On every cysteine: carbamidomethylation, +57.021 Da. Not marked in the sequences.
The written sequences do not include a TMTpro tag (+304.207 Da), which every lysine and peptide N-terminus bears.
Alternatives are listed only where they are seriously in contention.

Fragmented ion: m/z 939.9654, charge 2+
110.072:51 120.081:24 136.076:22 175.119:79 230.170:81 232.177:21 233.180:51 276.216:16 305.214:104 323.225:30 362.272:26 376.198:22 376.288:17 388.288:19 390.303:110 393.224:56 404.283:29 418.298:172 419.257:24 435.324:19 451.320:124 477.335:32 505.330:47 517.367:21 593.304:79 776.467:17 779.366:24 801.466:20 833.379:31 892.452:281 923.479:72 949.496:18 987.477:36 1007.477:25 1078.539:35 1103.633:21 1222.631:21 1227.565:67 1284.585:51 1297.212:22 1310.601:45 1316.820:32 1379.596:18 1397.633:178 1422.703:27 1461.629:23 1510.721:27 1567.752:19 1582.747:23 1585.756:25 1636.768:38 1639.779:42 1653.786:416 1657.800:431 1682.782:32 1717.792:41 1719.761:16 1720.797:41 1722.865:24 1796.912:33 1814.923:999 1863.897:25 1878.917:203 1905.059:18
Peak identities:
120.081  F immonium
136.076  Y immonium
175.119  y1
305.214  intact tag
376.198  y3-NH3
390.303  a1
393.224  y3
418.298  b1
477.335  a2
505.330  b2
593.304  y5
779.366  y7
892.452  y8
923.479  b6-CH4SO
987.477  b6
1007.477  y9
1222.631  b9-CH4SO
1227.565  y11
1310.601  y12-CH4SO
1397.633  y13-CH4SO
1422.703  b11-CH4SO
1461.629  y13
1878.917  prec
Candidate peptides:
1. ISM(+15.99)GYDLGEAEFAR, probability 99%
Modified residues: oxidation on M3 | Molecular formula: C76[13C]7H128N18[15N]2O27S | Cleavages seen: 9 of 13 | Peptide ends: one end was not made by the enzyme

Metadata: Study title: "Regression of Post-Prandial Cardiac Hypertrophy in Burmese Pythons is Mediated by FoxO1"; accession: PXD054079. Origin (species): Python bivittatus. Protein cleavage by trypsin. Acquisition instrument: Q Exactive HF-X. Fragment m/z values are singly charged equivalents where a charge could be assigned, and as recorded otherwise.